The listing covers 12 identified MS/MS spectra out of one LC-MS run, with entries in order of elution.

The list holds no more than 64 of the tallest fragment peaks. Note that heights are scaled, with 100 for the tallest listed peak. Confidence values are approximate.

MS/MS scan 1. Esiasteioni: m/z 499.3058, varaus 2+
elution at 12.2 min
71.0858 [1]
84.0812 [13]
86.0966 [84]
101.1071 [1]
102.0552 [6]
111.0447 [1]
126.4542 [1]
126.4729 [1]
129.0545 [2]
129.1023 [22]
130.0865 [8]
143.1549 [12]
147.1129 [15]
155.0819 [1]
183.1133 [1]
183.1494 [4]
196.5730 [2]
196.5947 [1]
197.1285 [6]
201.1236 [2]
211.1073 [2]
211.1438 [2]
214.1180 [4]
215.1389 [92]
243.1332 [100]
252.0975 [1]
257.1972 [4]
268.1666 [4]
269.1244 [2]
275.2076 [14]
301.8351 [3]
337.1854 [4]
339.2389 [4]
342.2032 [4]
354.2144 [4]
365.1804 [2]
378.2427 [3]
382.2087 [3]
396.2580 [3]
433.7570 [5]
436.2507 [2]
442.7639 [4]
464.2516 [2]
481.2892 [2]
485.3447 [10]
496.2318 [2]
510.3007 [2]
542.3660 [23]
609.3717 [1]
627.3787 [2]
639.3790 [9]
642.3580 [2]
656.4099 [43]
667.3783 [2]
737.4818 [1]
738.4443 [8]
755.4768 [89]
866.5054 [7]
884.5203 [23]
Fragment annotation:
| m/z | ion |
|---|---|
| 147.1129 | y1 |
| 275.2076 | y2 |
| 485.3447 | y4 |
| 542.3660 | y5 |
| 656.4099 | y6 |
| 755.4768 | y7 |
| 378.2427 | y7++ |
| 884.5203 | y8 |
| 442.7639 | y8++ |
| 243.1332 | b2 |
| 342.2032 | b3 |
| 129.1023 | y1-H2O |
| 130.0865 | y1-NH3 |
| 257.1972 | y2-H2O |
| 639.3790 | y6-NH3 |
| 738.4443 | y7-NH3 |
| 866.5054 | y8-H2O |
| 433.7570 | y8-H2O++ |
| 215.1389 | a2 |
| 155.0819 | int GP |
| 183.1494 | int PI-CO |
| 211.1438 | int PI |
| 214.1180 | int VN |
| 268.1666 | int GPI |
| 269.1244 | int NGP |
| 339.2389 | int PIK |
| 382.2087 | int NGPI |
| 396.2580 | int GPIK |
| 84.0812 | imm. K-NH3 |
| 86.0966 | imm. L/I |
| 101.1071 | imm. K |
| 102.0552 | imm. E |
Suggested sequence: LEVNGPIKK - 99%

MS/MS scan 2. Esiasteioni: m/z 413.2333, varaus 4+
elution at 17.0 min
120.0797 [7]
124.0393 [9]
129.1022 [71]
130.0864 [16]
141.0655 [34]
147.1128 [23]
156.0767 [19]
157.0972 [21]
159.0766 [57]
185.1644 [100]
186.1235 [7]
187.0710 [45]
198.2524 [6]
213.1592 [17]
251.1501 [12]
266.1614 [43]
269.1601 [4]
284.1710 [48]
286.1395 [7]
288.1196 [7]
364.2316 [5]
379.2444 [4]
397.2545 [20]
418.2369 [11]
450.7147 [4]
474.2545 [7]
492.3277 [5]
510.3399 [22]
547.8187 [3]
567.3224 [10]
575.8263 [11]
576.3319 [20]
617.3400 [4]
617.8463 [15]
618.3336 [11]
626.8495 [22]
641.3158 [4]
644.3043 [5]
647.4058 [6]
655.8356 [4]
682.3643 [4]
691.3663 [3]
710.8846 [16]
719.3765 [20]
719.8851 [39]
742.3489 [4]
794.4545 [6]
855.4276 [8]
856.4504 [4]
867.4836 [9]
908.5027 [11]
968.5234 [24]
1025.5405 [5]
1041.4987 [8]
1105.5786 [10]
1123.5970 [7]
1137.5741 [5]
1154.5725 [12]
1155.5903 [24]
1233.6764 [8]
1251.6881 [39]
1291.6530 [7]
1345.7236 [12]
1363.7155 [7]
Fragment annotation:
| m/z | ion |
|---|---|
| 147.1128 | y1 |
| 284.1710 | y2 |
| 397.2545 | y3 |
| 510.3399 | y4 |
| 647.4058 | y5 |
| 794.4545 | y6 |
| 908.5027 | y7 |
| 575.8263 | y10++ |
| 1251.6881 | y11 |
| 719.3765 | y13++ |
| 213.1592 | b2 |
| 856.4504 | b9 |
| 129.1022 | y1-H2O |
| 130.0864 | y1-NH3 |
| 266.1614 | y2-H2O |
| 379.2444 | y3-H2O |
| 492.3277 | y4-H2O |
| 567.3224 | y10-NH3++ |
| 1233.6764 | y11-H2O |
| 617.3400 | y11-H2O++ |
| 617.8463 | y11-NH3++ |
| 1363.7155 | y12-NH3 |
| 682.3643 | y12-NH3++ |
| 618.3336 | b12-H2O++ |
| 185.1644 | a2 |
| 286.1395 | int VGE |
| 288.1196 | int GET |
| 364.2316 | int HLI |
| 120.0797 | imm. F |
Suggested sequence: IVGETGGKNFHLIHK - 99%

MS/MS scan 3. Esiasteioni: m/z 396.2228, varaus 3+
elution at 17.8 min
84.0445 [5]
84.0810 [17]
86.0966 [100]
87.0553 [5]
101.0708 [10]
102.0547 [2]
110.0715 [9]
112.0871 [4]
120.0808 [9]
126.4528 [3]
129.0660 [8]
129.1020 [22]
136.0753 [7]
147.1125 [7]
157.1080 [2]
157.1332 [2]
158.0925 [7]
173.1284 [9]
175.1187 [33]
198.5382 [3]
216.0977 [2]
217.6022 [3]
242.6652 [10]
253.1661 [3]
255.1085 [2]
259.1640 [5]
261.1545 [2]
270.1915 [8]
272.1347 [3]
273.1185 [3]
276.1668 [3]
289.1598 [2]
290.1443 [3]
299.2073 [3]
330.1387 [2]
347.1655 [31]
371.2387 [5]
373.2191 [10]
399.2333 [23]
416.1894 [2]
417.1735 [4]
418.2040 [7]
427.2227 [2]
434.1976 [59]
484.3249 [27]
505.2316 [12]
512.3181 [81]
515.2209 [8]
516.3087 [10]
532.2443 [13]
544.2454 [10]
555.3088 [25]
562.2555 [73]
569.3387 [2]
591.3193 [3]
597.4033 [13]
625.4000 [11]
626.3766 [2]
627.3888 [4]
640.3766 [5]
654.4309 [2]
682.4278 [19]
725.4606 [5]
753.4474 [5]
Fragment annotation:
| m/z | ion |
|---|---|
| 175.1187 | y1 |
| 290.1443 | y2 |
| 347.1655 | y3 |
| 434.1976 | y4 |
| 217.6022 | y4++ |
| 505.2316 | y5 |
| 562.2555 | y6 |
| 270.1915 | b2 |
| 399.2333 | b3 |
| 512.3181 | b4 |
| 625.4000 | b5 |
| 682.4278 | b6 |
| 157.1080 | y1-H2O |
| 158.0925 | y1-NH3 |
| 272.1347 | y2-H2O |
| 273.1185 | y2-NH3 |
| 330.1387 | y3-NH3 |
| 416.1894 | y4-H2O |
| 417.1735 | y4-NH3 |
| 544.2454 | y6-H2O |
| 253.1661 | b2-NH3 |
| 371.2387 | a3 |
| 484.3249 | a4 |
| 597.4033 | a5 |
| 654.4309 | a6 |
| 101.0708 | int GA-CO |
| 129.0660 | int GA |
| 216.0977 | int GAS |
| 84.0445 | imm. E-H2O |
| 86.0966 | imm. L/I |
| 102.0547 | imm. E |
| 112.0871 | imm. R-NH3 |
Suggested sequence: IRELIGASGDR - 99%

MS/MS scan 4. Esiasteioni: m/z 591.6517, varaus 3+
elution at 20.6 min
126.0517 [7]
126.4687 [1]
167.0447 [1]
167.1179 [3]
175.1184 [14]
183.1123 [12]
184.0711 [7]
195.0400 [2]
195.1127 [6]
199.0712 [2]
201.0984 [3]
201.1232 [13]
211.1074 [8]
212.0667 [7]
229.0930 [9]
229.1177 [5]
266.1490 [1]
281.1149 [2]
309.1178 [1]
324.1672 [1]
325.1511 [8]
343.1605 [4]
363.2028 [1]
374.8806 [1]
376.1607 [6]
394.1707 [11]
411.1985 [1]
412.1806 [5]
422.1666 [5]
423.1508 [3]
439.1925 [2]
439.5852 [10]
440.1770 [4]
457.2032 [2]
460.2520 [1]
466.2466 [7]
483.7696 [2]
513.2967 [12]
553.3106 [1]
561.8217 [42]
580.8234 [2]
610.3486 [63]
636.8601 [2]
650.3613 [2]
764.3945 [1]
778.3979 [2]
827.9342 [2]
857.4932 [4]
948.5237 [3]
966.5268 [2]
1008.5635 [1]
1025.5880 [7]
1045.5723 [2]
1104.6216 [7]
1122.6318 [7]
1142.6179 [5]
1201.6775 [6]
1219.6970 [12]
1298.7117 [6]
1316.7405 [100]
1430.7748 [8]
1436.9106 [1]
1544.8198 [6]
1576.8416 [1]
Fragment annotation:
| m/z | ion |
|---|---|
| 175.1184 | y1 |
| 857.4932 | y8 |
| 1025.5880 | y10 |
| 513.2967 | y10++ |
| 1122.6318 | y11 |
| 561.8217 | y11++ |
| 1219.6970 | y12 |
| 610.3486 | y12++ |
| 1316.7405 | y13 |
| 1430.7748 | y14 |
| 1544.8198 | y15 |
| 229.1177 | b2 |
| 343.1605 | b3 |
| 457.2032 | b4 |
| 1008.5635 | y10-NH3 |
| 1104.6216 | y11-H2O |
| 553.3106 | y11-NH3++ |
| 1201.6775 | y12-H2O |
| 650.3613 | y13-NH3++ |
| 211.1074 | b2-H2O |
| 325.1511 | b3-H2O |
| 439.1925 | b4-H2O |
| 440.1770 | b4-NH3 |
| 201.1232 | a2 |
| 167.1179 | int PP-CO |
| 195.1127 | int PP |
| 201.0984 | int NN-CO |
| 229.0930 | int NN |
| 266.1490 | int PPA |
| 363.2028 | int PPPA |
| 460.2520 | int PPPPA |
Suggested sequence: EVNNPPPPAPVATGTRR - 99%

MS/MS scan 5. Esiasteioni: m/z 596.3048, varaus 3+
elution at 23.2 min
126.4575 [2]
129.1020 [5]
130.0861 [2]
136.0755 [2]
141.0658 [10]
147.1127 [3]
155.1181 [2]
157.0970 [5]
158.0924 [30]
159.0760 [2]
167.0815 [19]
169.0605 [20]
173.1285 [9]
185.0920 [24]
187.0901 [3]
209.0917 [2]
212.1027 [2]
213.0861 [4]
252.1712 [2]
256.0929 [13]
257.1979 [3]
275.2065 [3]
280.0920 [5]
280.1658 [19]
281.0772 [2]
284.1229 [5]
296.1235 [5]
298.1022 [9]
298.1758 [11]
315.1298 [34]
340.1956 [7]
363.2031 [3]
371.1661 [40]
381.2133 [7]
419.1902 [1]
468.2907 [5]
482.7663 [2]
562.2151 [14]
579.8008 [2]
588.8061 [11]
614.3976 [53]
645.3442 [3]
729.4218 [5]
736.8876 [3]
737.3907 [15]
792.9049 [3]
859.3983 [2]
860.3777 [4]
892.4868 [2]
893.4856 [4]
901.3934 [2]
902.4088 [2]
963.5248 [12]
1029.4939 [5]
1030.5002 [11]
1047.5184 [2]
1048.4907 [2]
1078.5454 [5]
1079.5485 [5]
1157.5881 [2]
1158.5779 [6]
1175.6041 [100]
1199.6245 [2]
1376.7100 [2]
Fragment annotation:
| m/z | ion |
|---|---|
| 147.1127 | y1 |
| 275.2065 | y2 |
| 614.3976 | y5 |
| 729.4218 | y6 |
| 892.4868 | y7 |
| 963.5248 | y8 |
| 1078.5454 | y9 |
| 1175.6041 | y10 |
| 736.8876 | y13++ |
| 315.1298 | b3 |
| 129.1020 | y1-H2O |
| 130.0861 | y1-NH3 |
| 257.1979 | y2-H2O |
| 1157.5881 | y10-H2O |
| 1158.5779 | y10-NH3 |
| 792.9049 | y14-NH3++ |
| 169.0605 | b2-NH3 |
| 298.1022 | b3-NH3 |
| 158.0924 | a2 |
| 157.0970 | int PS-CO |
| 167.0815 | int PS-H2O |
| 185.0920 | int PS |
| 212.1027 | int PN |
| 213.0861 | int PD |
| 280.1658 | int PSI-H2O |
| 284.1229 | int PDA |
| 298.1758 | int PSI |
| 340.1956 | int PNK |
| 468.2907 | int PNKK |
| 562.2151 | int PDAYD |
| 136.0755 | imm. Y |
| 1079.5485 | y9 isotope |
Suggested sequence: NAEPSIPDAYDPNKKK - 99%

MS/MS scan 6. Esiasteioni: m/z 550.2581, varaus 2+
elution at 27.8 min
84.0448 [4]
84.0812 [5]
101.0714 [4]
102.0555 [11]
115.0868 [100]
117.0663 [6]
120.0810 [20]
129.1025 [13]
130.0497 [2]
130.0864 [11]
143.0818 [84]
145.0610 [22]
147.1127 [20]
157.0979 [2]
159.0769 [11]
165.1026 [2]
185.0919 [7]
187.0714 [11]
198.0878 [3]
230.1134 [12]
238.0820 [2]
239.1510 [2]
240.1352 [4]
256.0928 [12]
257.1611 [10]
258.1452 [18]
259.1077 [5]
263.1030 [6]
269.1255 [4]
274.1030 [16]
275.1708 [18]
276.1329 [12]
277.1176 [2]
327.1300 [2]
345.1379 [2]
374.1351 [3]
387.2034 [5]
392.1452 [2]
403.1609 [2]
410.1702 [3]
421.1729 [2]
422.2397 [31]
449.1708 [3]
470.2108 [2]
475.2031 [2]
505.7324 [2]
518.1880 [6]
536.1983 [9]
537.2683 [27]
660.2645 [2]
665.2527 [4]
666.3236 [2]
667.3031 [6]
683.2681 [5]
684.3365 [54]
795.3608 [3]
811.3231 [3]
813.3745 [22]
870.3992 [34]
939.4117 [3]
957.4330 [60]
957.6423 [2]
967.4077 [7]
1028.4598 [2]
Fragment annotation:
| m/z | ion |
|---|---|
| 147.1127 | y1 |
| 275.1708 | y2 |
| 422.2397 | y3 |
| 537.2683 | y4 |
| 684.3365 | y5 |
| 813.3745 | y6 |
| 870.3992 | y7 |
| 957.4330 | y8 |
| 1028.4598 | y9 |
| 143.0818 | b2 |
| 230.1134 | b3 |
| 129.1025 | y1-H2O |
| 130.0864 | y1-NH3 |
| 257.1611 | y2-H2O |
| 258.1452 | y2-NH3 |
| 666.3236 | y5-H2O |
| 667.3031 | y5-NH3 |
| 795.3608 | y6-H2O |
| 939.4117 | y8-H2O |
| 470.2108 | y8-H2O++ |
| 505.7324 | y9-H2O++ |
| 269.1255 | b4-H2O |
| 660.2645 | b7-H2O |
| 115.0868 | a2 |
| 117.0663 | int SG-CO |
| 145.0610 | int SG |
| 159.0769 | int AS |
| 187.0714 | int GE |
| 256.0928 | int SGE-H2O |
| 259.1077 | int EF-H2O |
| 263.1030 | int FD |
| 274.1030 | int SGE |
| 276.1329 | int FQ |
| 277.1176 | int EF |
| 345.1379 | int ASGE |
| 374.1351 | int EFD-H2O |
| 392.1452 | int EFD |
| 410.1702 | int FDF |
| 421.1729 | int SGEF |
| 84.0448 | imm. E-H2O |
| 84.0812 | imm. K-NH3 |
| 101.0714 | imm. Q |
| 102.0555 | imm. E |
| 120.0810 | imm. F |
Suggested sequence: AASGEFDFQK - 99%

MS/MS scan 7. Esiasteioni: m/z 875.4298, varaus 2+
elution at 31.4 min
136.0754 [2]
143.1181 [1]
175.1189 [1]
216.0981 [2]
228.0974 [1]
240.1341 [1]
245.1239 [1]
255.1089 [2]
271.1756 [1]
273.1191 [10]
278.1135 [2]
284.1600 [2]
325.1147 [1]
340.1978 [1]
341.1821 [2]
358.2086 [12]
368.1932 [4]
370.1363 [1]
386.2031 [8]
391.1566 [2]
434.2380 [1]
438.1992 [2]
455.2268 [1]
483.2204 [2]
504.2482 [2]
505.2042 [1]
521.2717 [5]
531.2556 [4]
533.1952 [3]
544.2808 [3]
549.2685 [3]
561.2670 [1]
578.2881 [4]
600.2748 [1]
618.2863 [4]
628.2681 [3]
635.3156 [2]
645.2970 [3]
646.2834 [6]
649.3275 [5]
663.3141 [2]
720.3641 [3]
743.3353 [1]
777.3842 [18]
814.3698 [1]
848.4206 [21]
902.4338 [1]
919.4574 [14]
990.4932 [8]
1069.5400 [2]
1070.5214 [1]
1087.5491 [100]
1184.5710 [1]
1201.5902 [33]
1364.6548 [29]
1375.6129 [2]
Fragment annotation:
| m/z | ion |
|---|---|
| 175.1189 | y1 |
| 434.2380 | y4 |
| 521.2717 | y5 |
| 578.2881 | y6 |
| 649.3275 | y7 |
| 720.3641 | y8 |
| 777.3842 | y9 |
| 848.4206 | y10 |
| 919.4574 | y11 |
| 990.4932 | y12 |
| 1087.5491 | y13 |
| 544.2808 | y13++ |
| 1201.5902 | y14 |
| 1364.6548 | y15 |
| 216.0981 | b3 |
| 273.1191 | b4 |
| 386.2031 | b5 |
| 549.2685 | b6 |
| 663.3141 | b7 |
| 902.4338 | b10 |
| 561.2670 | y6-NH3 |
| 1069.5400 | y13-H2O |
| 1070.5214 | y13-NH3 |
| 1184.5710 | y14-NH3 |
| 255.1089 | b4-H2O |
| 368.1932 | b5-H2O |
| 531.2556 | b6-H2O |
| 645.2970 | b7-H2O |
| 646.2834 | b7-NH3 |
| 743.3353 | b8-NH3 |
| 814.3698 | b9-NH3 |
| 245.1239 | a4 |
| 358.2086 | a5 |
| 635.3156 | a7 |
| 240.1341 | int PAA |
| 278.1135 | int YN |
| 136.0754 | imm. Y |
Suggested sequence: SGAGIYNPAAAGAAGSSTAR - 99%

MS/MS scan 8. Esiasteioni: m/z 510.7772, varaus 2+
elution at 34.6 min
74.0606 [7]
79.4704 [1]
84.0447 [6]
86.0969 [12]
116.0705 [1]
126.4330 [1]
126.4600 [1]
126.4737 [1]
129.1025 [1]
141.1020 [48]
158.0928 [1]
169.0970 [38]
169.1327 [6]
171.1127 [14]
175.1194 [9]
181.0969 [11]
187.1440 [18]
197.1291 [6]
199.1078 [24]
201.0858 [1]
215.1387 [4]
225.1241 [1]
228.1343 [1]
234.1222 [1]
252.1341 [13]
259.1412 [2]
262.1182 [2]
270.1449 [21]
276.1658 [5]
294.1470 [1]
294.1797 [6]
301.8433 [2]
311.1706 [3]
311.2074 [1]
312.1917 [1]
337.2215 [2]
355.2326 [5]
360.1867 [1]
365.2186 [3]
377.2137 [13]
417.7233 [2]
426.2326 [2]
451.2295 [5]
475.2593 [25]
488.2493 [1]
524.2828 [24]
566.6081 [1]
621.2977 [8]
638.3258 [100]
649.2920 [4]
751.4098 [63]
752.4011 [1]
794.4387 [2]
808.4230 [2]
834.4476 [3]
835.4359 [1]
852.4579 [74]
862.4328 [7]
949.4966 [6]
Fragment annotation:
| m/z | ion |
|---|---|
| 175.1194 | y1 |
| 276.1658 | y2 |
| 377.2137 | y3 |
| 524.2828 | y4 |
| 638.3258 | y5 |
| 751.4098 | y6 |
| 852.4579 | y7 |
| 475.2593 | y8++ |
| 169.0970 | b2 |
| 270.1449 | b3 |
| 158.0928 | y1-NH3 |
| 259.1412 | y2-NH3 |
| 360.1867 | y3-NH3 |
| 621.2977 | y5-NH3 |
| 834.4476 | y7-H2O |
| 835.4359 | y7-NH3 |
| 417.7233 | y7-H2O++ |
| 252.1341 | b3-H2O |
| 365.2186 | b4-H2O |
| 141.1020 | a2 |
| 171.1127 | int PT-CO |
| 181.0969 | int PT-H2O |
| 187.1440 | int TI-CO |
| 197.1291 | int TI-H2O |
| 199.1078 | int PT |
| 215.1387 | int TI |
| 228.1343 | int IN |
| 234.1222 | int NF-CO |
| 262.1182 | int NF |
| 294.1797 | int PTI-H2O |
| 312.1917 | int PTI |
| 426.2326 | int PTIN |
| 74.0606 | imm. T |
| 86.0969 | imm. L/I |
Suggested sequence: APTINFTTR - 99%

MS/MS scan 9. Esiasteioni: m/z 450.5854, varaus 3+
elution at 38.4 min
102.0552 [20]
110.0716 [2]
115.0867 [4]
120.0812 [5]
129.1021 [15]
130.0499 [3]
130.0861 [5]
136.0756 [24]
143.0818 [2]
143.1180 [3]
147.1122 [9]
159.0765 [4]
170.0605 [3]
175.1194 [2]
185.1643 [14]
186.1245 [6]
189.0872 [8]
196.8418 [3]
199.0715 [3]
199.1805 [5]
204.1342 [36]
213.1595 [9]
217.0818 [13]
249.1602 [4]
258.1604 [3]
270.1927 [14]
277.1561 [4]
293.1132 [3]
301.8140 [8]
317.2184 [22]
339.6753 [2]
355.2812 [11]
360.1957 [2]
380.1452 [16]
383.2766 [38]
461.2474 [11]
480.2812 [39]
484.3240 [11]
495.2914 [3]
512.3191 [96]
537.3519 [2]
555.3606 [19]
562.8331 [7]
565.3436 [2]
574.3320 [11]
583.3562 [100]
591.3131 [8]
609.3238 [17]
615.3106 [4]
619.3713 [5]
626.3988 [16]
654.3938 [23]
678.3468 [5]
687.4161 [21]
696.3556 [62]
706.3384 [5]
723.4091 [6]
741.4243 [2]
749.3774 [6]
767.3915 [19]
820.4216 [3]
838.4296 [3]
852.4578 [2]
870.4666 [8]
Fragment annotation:
| m/z | ion |
|---|---|
| 147.1122 | y1 |
| 204.1342 | y2 |
| 317.2184 | y3 |
| 480.2812 | y4 |
| 609.3238 | y5 |
| 696.3556 | y6 |
| 767.3915 | y7 |
| 838.4296 | y8 |
| 270.1927 | b2 |
| 383.2766 | b3 |
| 512.3191 | b4 |
| 583.3562 | b5 |
| 654.3938 | b6 |
| 741.4243 | b7 |
| 870.4666 | b8 |
| 129.1021 | y1-H2O |
| 130.0861 | y1-NH3 |
| 186.1245 | y2-H2O |
| 591.3131 | y5-H2O |
| 678.3468 | y6-H2O |
| 339.6753 | y6-H2O++ |
| 749.3774 | y7-H2O |
| 820.4216 | y8-H2O |
| 495.2914 | b4-NH3 |
| 565.3436 | b5-H2O |
| 723.4091 | b7-H2O |
| 852.4578 | b8-H2O |
| 355.2812 | a3 |
| 484.3240 | a4 |
| 555.3606 | a5 |
| 626.3988 | a6 |
| 115.0867 | int AA-CO |
| 143.0818 | int AA |
| 159.0765 | int AS |
| 189.0872 | int SE-CO |
| 199.0715 | int SE-H2O |
| 217.0818 | int SE |
| 249.1602 | int YL-CO |
| 277.1561 | int YL |
| 293.1132 | int EY |
| 380.1452 | int SEY |
| 102.0552 | imm. E |
| 136.0756 | imm. Y |
Suggested sequence: RLIEAASEYLGK - 99%

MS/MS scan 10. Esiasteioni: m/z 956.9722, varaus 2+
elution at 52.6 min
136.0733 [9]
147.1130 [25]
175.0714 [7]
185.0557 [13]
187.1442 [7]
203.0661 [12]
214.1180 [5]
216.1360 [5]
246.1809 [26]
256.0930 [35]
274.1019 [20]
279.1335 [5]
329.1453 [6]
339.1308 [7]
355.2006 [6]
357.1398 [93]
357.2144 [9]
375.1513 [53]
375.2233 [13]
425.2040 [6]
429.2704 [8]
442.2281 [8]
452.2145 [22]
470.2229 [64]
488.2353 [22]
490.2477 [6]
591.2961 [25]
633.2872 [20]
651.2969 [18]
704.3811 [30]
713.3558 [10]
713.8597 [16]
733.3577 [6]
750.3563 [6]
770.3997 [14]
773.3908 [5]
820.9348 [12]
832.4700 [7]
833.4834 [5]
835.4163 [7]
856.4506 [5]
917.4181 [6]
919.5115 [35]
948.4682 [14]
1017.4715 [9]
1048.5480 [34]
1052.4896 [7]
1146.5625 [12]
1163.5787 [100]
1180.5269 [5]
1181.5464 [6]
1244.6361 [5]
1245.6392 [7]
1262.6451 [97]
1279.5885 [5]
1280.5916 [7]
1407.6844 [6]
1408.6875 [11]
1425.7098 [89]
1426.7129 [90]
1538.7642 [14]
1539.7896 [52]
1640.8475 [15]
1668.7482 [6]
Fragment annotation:
| m/z | ion |
|---|---|
| 147.1130 | y1 |
| 246.1809 | y2 |
| 375.2233 | y3 |
| 490.2477 | y4 |
| 591.2961 | y5 |
| 704.3811 | y6 |
| 832.4700 | y7 |
| 919.5115 | y8 |
| 1048.5480 | y9 |
| 1163.5787 | y10 |
| 1262.6451 | y11 |
| 1425.7098 | y12 |
| 713.3558 | y12++ |
| 203.0661 | b2 |
| 274.1019 | b3 |
| 375.1513 | b4 |
| 488.2353 | b5 |
| 651.2969 | b6 |
| 750.3563 | b7 |
| 357.2144 | y3-H2O |
| 1146.5625 | y10-NH3 |
| 1244.6361 | y11-H2O |
| 1407.6844 | y12-H2O |
| 1408.6875 | y12-NH3 |
| 185.0557 | b2-H2O |
| 256.0930 | b3-H2O |
| 357.1398 | b4-H2O |
| 470.2229 | b5-H2O |
| 633.2872 | b6-H2O |
| 175.0714 | a2 |
| 948.4682 | parent-NH3++ |
| 216.1360 | int SK |
| 136.0733 | imm. Y |
| 713.8597 | y12++ isotope |
| 1245.6392 | y11-H2O isotope |
| 1426.7129 | y12 isotope |
Suggested sequence: DSATLYVDESKLTDEVK - 99%

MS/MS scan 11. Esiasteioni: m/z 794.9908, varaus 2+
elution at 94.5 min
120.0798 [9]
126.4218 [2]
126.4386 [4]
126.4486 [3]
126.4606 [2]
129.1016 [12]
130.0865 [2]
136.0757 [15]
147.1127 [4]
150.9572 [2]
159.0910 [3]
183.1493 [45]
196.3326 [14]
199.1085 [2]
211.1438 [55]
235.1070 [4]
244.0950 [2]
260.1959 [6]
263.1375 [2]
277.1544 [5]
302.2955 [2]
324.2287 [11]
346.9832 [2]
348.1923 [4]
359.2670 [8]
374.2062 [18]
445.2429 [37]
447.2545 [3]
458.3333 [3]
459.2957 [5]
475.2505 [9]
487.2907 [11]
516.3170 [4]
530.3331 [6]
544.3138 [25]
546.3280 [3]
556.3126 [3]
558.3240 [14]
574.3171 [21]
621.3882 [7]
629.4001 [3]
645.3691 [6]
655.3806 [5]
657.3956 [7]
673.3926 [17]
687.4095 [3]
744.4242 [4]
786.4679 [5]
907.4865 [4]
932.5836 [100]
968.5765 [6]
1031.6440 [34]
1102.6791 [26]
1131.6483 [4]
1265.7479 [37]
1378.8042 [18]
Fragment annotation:
| m/z | ion |
|---|---|
| 147.1127 | y1 |
| 260.1959 | y2 |
| 359.2670 | y3 |
| 458.3333 | y4 |
| 621.3882 | y5 |
| 932.5836 | y8 |
| 1031.6440 | y9 |
| 1102.6791 | y10 |
| 1265.7479 | y11 |
| 211.1438 | b2 |
| 324.2287 | b3 |
| 487.2907 | b4 |
| 558.3240 | b5 |
| 657.3956 | b6 |
| 968.5765 | b9 |
| 1131.6483 | b10 |
| 129.1016 | y1-H2O |
| 130.0865 | y1-NH3 |
| 183.1493 | a2 |
| 459.2957 | a4 |
| 530.3331 | a5 |
| 629.4001 | a6 |
| 786.4679 | parent-NH3++ |
| 199.1085 | int PT |
| 235.1070 | int YA |
| 263.1375 | int YV |
| 277.1544 | int IY |
| 348.1923 | int IYA |
| 374.2062 | int PIY |
| 445.2429 | int PIYA |
| 475.2505 | int PTIY |
| 544.3138 | int PIYAV |
| 673.3926 | int PTIYVV |
| 136.0757 | imm. Y |
Suggested sequence: LPIYAVPTIYVVLK - 99%

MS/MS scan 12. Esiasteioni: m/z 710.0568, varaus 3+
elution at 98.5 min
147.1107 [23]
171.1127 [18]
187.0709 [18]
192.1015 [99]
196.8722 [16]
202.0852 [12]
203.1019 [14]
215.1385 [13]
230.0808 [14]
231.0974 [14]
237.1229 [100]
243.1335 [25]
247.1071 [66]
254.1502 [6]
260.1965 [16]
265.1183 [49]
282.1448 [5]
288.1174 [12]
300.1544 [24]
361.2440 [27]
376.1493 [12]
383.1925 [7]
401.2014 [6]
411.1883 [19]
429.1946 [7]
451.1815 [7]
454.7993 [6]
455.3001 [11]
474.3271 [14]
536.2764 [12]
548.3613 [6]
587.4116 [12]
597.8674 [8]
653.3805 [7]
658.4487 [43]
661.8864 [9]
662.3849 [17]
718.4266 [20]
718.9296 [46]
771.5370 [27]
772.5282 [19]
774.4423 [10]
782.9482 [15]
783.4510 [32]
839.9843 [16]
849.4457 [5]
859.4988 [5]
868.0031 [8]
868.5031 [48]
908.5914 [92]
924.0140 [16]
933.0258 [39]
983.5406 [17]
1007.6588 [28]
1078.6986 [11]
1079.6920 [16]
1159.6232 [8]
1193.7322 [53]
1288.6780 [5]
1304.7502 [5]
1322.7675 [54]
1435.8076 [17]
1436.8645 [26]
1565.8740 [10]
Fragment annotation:
| m/z | ion |
|---|---|
| 147.1107 | y1 |
| 260.1965 | y2 |
| 361.2440 | y3 |
| 474.3271 | y4 |
| 587.4116 | y5 |
| 658.4487 | y6 |
| 771.5370 | y7 |
| 908.5914 | y8 |
| 454.7993 | y8++ |
| 1007.6588 | y9 |
| 1078.6986 | y10 |
| 1193.7322 | y11 |
| 1322.7675 | y12 |
| 661.8864 | y12++ |
| 718.4266 | y13++ |
| 782.9482 | y14++ |
| 868.0031 | y16++ |
| 265.1183 | b2 |
| 451.1815 | b4 |
| 1304.7502 | y12-H2O |
| 774.4423 | y14-NH3++ |
| 924.0140 | y17-NH3++ |
| 247.1071 | b2-H2O |
| 376.1493 | b3-H2O |
| 237.1229 | a2 |
| 171.1127 | int GL |
| 187.0709 | int EG |
| 203.1019 | int TE-CO |
| 215.1385 | int LT |
| 231.0974 | int TE |
| 243.1335 | int LE |
| 282.1448 | int EGL-H2O |
| 288.1174 | int TEG |
| 300.1544 | int EGL |
| 401.2014 | int TEGL |
| 429.1946 | int EGLE |
Suggested sequence: YTEGLELEDAVHIALLTLK - 99%

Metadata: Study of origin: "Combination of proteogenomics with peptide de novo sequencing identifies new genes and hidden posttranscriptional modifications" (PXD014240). Sample origin: Sordaria macrospora. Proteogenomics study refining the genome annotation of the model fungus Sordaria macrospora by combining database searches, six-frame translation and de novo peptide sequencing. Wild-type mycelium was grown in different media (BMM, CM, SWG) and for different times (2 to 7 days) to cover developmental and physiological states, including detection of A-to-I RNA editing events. Recorded for this sample: strain: R19027 (wild type); genotype: wild type; genome: PRJNA391581; material: mycelium; time: 7 days; medium: BMM liquid medium; method: trypsin digestion, pH 8. The digesting enzyme was trypsin.